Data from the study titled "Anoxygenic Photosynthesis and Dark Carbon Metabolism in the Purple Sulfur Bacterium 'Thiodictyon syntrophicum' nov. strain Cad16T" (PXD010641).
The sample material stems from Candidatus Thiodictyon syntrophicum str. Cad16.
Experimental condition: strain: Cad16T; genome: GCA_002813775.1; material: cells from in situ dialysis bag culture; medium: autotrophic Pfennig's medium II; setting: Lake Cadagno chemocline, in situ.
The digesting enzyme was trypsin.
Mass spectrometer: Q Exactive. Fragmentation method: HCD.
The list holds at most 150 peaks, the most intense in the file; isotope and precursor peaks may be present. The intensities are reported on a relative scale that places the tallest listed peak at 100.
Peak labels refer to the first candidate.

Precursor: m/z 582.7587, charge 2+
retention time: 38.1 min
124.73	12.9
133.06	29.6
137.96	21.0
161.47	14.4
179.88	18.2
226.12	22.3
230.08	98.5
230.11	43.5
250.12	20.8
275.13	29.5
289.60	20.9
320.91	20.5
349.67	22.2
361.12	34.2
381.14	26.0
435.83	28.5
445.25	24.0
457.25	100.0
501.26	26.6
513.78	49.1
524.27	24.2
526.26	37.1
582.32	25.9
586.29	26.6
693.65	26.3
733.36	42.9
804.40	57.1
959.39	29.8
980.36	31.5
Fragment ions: y4 = 457.25 | y5 +E = 586.29 | y6 +F = 733.36 | y7 +A = 804.40 | b2 +DN = 230.08 | b3 +M = 361.12
Proposed peptide: DNMAFEPGQR (99%)
Elemental formula: C48H73N15O17S
Precursor error: -0.1 ppm
Intensity explained: 37%
Cleavages seen: 5 of 9
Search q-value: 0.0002
Taxon: Candidatus Thiodictyon
Stretches of unproven order: D1-N2, P7-R10